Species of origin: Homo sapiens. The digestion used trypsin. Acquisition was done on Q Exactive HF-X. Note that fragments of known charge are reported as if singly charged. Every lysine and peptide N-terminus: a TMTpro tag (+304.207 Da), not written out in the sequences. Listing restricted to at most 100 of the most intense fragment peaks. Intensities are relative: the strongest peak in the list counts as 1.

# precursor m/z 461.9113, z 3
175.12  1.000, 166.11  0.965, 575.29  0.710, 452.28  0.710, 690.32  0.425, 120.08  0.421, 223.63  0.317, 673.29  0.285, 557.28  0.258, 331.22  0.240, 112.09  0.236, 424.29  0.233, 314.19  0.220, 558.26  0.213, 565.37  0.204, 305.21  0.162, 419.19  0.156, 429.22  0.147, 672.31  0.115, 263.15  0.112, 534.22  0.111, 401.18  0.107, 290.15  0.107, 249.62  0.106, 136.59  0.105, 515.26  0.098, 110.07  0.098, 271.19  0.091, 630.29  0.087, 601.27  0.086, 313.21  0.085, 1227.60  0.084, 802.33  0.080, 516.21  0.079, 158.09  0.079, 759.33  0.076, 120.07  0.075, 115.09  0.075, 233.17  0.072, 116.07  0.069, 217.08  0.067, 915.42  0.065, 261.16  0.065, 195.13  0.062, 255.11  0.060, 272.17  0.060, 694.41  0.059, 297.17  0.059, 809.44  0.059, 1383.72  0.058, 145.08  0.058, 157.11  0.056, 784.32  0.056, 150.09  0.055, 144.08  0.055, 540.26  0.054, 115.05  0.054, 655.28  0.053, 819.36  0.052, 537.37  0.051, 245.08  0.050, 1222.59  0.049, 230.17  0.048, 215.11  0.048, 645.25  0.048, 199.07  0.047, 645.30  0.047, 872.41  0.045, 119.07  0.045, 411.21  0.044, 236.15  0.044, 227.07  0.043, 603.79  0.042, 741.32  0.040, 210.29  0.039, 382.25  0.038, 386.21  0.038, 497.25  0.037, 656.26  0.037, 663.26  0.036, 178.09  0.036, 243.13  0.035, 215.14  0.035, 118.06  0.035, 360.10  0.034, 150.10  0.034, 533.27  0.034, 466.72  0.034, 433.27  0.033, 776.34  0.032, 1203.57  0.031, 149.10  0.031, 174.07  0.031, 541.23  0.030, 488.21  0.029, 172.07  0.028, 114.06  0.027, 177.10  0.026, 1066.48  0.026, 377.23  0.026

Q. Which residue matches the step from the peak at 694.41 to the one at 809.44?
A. A residue mass of 115.03, that of asparagine (N) with deamidation, matches the observed gap of 115.03.

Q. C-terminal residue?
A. R = arginine.

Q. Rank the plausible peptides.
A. FLEN[Deamidated]EDRR
Posterior probability: 0.99
Other contenders: none

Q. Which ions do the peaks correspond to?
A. imm R-NH3 = 112.09; imm F = 120.08; y1-H2O = 157.11; y1-NH3 = 158.09; y2++ = 166.11; y1 = 175.12; y3-NH3++ = 215.11; internal-LE-CO = 215.14; internal-EN[Deamidated]-CO = 217.08; y3++ = 223.63; internal-EN[Deamidated]-H2O = 227.07; internal-LE = 243.13; internal-EN[Deamidated] = 245.08; intact tag = 305.21; y2-H2O = 313.21; y2-NH3 = 314.19; y2 = 331.22; internal-N[Deamidated]ED = 360.10; y6-H2O++ = 401.18; a1 = 424.29; y3-NH3 = 429.22; b1 = 452.28; y7++ = 466.72; internal-N[Deamidated]EDR = 516.21; a2 = 537.37; y4-H2O = 557.28; y4-NH3 = 558.26; b2 = 565.37; y4 = 575.29; y5-H2O = 672.31; y5-NH3 = 673.29; y5 = 690.32; b3 = 694.41; y6-NH3 = 802.33; b4 = 809.44; y6 = 819.36; y7-NH3 = 915.42; precursor = 1383.72

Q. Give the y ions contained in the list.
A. y1, y2, y3, y4, y5, y6 and y7.

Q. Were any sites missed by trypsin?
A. Missed cleavages: 1; C-terminal to R7.

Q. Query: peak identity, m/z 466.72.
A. m/z 466.72 represents y7++, namely the last 7 residues (LENEDRR), charge 2+.